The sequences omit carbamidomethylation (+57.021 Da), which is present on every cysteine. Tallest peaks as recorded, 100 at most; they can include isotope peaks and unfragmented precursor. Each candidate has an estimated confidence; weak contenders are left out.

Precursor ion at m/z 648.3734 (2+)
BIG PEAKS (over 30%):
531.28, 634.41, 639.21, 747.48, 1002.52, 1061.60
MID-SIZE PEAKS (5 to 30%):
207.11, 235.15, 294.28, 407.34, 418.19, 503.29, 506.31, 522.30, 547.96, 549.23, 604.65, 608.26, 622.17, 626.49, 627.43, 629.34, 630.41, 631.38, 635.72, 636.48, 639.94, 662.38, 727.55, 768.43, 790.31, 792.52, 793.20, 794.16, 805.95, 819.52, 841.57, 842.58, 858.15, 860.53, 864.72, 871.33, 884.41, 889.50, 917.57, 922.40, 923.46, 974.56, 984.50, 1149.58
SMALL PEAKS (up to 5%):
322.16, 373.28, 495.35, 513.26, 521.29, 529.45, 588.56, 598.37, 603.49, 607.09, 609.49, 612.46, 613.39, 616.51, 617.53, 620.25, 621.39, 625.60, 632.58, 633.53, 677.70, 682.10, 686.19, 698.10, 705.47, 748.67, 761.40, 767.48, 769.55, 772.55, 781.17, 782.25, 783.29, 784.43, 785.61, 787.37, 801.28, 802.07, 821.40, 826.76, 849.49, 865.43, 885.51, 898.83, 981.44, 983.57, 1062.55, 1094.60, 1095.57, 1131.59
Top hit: SFSGGIIQVLFK
Match probability: 99%
Alternatives: none
Molecular formula: C62H98N14O16
Cleavages seen: 10 of 11
Neutral mass: 1294.732 Da
Peak identities: 207.11: a2 | 235.15: b2 | 294.28: y2 | 322.16: b3 | 407.34: y3 | 418.19: b5-H2O | 506.31: y4 | 521.29: a6 | 522.30: y10-H2O 2+ | 531.28: y10 2+ or b6-H2O | 549.23: b6 | 634.41: y5 | 639.21: parent-H2O 2+ | 662.38: b7 | 747.48: y6 | 748.67: y6 13C | 790.31: b8 | 860.53: y7 | 889.50: b9 | 917.57: y8 | 974.56: y9 | 984.50: b10-H2O | 1002.52: b10 | 1061.60: y10 | 1062.55: y10 13C | 1131.59: b11-H2O | 1149.58: b11

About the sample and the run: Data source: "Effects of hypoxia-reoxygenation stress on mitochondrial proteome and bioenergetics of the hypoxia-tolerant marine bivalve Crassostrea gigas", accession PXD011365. Origin (species): Magallana gigas. Sample details: material: gill mitochondria; extract: phosphoprotein-enriched mitochondrial proteins. enzyme=trypsin. Expect fragment mass errors of up to 0.5 m/z.